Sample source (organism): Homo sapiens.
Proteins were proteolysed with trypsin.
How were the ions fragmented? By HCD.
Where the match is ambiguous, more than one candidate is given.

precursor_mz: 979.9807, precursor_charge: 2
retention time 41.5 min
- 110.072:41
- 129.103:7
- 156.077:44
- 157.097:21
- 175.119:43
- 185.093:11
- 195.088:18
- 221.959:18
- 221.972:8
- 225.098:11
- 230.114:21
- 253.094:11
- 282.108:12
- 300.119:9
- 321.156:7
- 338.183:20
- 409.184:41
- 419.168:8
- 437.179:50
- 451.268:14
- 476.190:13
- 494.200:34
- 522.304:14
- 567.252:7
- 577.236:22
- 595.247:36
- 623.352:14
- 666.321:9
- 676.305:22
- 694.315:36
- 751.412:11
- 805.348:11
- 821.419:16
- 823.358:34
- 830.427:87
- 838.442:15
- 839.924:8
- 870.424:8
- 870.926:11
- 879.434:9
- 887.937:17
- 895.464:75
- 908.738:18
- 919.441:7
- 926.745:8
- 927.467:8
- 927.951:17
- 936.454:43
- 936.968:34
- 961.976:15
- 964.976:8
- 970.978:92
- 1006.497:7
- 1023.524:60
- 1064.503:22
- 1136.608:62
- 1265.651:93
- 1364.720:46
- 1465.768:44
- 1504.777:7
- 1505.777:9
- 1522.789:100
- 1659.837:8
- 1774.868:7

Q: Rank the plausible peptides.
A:
1) SPN(deam)HGTVELQGSQTALYR	99%

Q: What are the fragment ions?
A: 110.072 [imm. H], 157.097 [a2], 175.119 [y1], 185.093 [b2], 195.088 [int HG], 225.098 [int N(deam)H-CO], 230.114 [int QT], 253.094 [int N(deam)H], 282.108 [b3-H2O], 300.119 [b3], 321.156 [y2-NH3], 338.183 [y2], 409.184 [a4], 419.168 [b4-H2O], 437.179 [b4], 451.268 [y3], 476.190 [b5-H2O], 494.200 [b5], 522.304 [y4], 567.252 [a6], 577.236 [b6-H2O], 595.247 [b6], 623.352 [y5], 666.321 [a7], 676.305 [b7-H2O], 694.315 [b7], 751.412 [y6], 805.348 [b8-H2O], 821.419 [y7-NH3], 823.358 [b8], 830.427 [y15²⁺], 838.442 [y7], 879.434 [y16-NH3²⁺], 887.937 [y16²⁺], 895.464 [y8], 927.467 [y17-H2O²⁺], 927.951 [y17-NH3²⁺], 970.978 [prec-H2O²⁺], 1006.497 [y9-NH3], 1023.524 [y9], 1064.503 [b10], 1136.608 [y10], 1265.651 [y11], 1364.720 [y12], 1465.768 [y13], 1504.777 [y14-H2O], 1505.777 [y14-H2O isotope], 1522.789 [y14], 1659.837 [y15], 1774.868 [y16]

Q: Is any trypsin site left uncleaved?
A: None.

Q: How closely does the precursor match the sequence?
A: The deviation from the calculated m/z of 979.9820 is -1.3 ppm.

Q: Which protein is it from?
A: Plakophilin-4 (PKP4, Q99569), residues 427 to 444.

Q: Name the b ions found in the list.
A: b2, b3, b4, b5, b6, b7, b8 and b10.